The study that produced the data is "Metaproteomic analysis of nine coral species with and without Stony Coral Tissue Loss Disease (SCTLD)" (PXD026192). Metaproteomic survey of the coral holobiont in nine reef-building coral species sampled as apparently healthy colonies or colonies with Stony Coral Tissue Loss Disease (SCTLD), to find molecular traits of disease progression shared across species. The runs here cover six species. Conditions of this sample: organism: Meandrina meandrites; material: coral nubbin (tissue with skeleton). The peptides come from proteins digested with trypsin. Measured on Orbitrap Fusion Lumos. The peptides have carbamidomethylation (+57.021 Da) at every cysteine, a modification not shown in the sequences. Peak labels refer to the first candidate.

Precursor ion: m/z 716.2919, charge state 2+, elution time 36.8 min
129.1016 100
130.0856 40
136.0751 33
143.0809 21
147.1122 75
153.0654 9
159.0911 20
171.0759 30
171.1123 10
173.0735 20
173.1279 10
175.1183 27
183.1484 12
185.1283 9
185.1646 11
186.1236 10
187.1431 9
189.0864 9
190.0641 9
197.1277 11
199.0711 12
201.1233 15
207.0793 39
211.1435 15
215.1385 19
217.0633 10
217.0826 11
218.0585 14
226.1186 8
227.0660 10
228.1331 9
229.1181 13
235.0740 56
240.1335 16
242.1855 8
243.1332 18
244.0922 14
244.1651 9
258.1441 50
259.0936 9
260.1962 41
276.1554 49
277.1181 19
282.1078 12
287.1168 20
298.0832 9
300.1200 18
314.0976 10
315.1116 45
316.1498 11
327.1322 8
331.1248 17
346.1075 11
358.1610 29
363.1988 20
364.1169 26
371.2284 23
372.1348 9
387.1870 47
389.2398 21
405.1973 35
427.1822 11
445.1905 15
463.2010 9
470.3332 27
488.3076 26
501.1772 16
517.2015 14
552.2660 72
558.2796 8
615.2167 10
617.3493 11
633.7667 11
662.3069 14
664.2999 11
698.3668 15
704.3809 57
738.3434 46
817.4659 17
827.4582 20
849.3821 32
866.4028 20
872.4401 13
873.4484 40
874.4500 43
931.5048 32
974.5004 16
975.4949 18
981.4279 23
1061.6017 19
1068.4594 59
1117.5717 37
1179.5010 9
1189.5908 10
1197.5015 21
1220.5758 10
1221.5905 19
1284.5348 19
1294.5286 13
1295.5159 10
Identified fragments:
- 129.1016: y(1)-H2O
- 130.0856: y(1)-NH3
- 147.1122: y(1)
- 159.0911: Imm-W
- 171.0759: b(2)-CH4SO
- 207.0793: a(2)
- 217.0633: b(2)-H2O
- 235.0740: b(2)
- 258.1441: y(2)-H2O
- 276.1554: y(2)
- 300.1200: b(3)-CH4SO
- 331.1248: int(SDQ)
- 346.1075: b(3)-H2O
- 364.1169: b(3)
- 387.1870: y(3)-H2O
- 405.1973: y(3)
- 517.2015: int(SDQW)
- 552.2660: y(4)
- 633.7667: y(10)-H2O²⁺
- 738.3434: y(5)
- 849.3821: y(6)-NH3
- 866.4028: y(6)
- 981.4279: y(7)
- 1068.4594: y(8)
- 1179.5010: y(9)-H2O
- 1197.5015: y(9)
- 1284.5348: y(10)
Hits:
  M[Oxidation]SESDQWFEEK | 99%
Mods: oxidation on M1 | Chemical formula: C61H86N14O24S | Precursor mass error: +2.3 ppm | Cleavages seen: 10 of 10 | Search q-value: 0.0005 | Residues whose order the peaks leave open: none
Probable second peptide in the scan: IEDVTPIPSDSTR, charge 2, m/z 715.36; its peaks: y(1) 175.1183, b(2) 243.1332, b(3) 358.1610, y(3) 363.1988, b(5) 558.2796, y(6) 662.3069, y(8) 872.4401